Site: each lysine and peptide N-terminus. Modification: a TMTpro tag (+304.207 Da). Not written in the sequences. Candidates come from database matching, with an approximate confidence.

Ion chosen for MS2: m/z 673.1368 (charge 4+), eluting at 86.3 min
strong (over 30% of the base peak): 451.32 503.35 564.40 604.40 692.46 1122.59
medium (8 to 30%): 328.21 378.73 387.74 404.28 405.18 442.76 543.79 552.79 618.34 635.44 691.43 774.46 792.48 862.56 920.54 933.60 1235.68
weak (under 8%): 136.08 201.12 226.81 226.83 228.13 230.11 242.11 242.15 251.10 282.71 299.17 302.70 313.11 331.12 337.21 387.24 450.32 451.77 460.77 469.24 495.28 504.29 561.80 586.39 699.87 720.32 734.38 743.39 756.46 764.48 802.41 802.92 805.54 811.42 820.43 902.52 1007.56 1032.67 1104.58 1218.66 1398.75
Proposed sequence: VVTSTQSDIYSATVAGIGALK
ID confidence: tentative, 50%
Not ruled out: VVTSTQSDLYSATVAGIGALK, tentative, 50%
Peak identities, taking the likeliest candidate:
451.32,y1
564.40,y2
282.71,y2^2
635.44,y3
692.46,y4
805.54,y5
862.56,y6
933.60,y7
1032.67,y8
404.28,b1
503.35,b2
604.40,b3
691.43,b4
792.48,b5
920.54,b6
1007.56,b7
1122.59,b8
1235.68,b9
1398.75,b10
586.39,b3-H2O
774.46,b5-H2O
902.52,b6-H2O
1104.58,b8-H2O
764.48,a5
201.12,internal-VT
228.13,internal-VAG
230.11,internal-TQ
242.15,internal-AGI
251.10,internal-YS
299.17,internal-AGIG
313.11,internal-QSD-H2O
331.12,internal-QSD
136.08,Imm-Y

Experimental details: This one is from Bdellovibrio bacteriovorus HD100. The sample: strain: HD100 and K-12 MG1655; material: cell pellet; genotype: wild type; medium: Ca/HEPES buffer. Peptides were generated by digestion with trypsin. The experiment used Orbitrap Fusion Lumos as its mass spectrometer.